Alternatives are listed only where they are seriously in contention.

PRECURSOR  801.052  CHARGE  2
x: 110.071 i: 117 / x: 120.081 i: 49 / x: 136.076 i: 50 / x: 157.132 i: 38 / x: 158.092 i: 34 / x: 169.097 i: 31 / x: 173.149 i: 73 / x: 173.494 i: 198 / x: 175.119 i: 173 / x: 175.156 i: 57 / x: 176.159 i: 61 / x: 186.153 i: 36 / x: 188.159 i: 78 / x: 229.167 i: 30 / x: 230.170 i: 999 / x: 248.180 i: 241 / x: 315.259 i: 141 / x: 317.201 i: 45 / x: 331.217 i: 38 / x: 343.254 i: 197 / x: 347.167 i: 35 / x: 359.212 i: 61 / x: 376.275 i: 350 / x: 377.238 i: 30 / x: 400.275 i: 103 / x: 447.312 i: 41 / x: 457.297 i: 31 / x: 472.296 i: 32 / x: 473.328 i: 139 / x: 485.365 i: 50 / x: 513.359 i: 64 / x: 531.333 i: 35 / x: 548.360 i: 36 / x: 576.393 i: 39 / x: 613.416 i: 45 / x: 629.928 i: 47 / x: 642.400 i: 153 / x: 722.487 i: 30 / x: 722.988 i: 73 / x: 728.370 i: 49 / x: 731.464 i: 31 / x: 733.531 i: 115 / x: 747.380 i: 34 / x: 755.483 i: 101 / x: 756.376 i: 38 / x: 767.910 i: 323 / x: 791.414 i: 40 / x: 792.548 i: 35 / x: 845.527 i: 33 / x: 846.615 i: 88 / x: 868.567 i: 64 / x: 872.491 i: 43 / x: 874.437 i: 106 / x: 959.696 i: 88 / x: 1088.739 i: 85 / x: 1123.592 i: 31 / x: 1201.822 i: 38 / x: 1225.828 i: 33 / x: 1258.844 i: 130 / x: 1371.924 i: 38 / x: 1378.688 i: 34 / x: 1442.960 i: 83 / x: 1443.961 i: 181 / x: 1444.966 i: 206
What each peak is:
* 230.17 = tag ion
* 315.26 = a1
* 343.25 = b1
* 376.28 = y1
* 400.28 = b2
* 485.37 = a3
* 513.36 = b3
* 613.42 = b7 2+
* 629.93 = y7 2+
* 642.40 = b4
* 733.53 = y2
* 755.48 = b5
* 846.62 = y3
* 868.57 = b6
* 959.70 = y4
* 1088.74 = y5
* 1201.82 = y6
* 1225.83 = b7
* 1258.84 = y7
Rank 1: (tmt)-IGLEIIK(tmt)K(tmt) 0.99
Cleavages seen: 7 of 7
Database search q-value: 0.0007
Measured neutral mass: 1600.089 Da

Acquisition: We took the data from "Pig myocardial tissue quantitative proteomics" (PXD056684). The sample was obtained from Sus scrofa domesticus. Sample details: strain: Large White; material: myocardial tissue. The proteins had been digested by trypsin. The peptide ions were fragmented by HCD; the mass spectrometer was Orbitrap Fusion.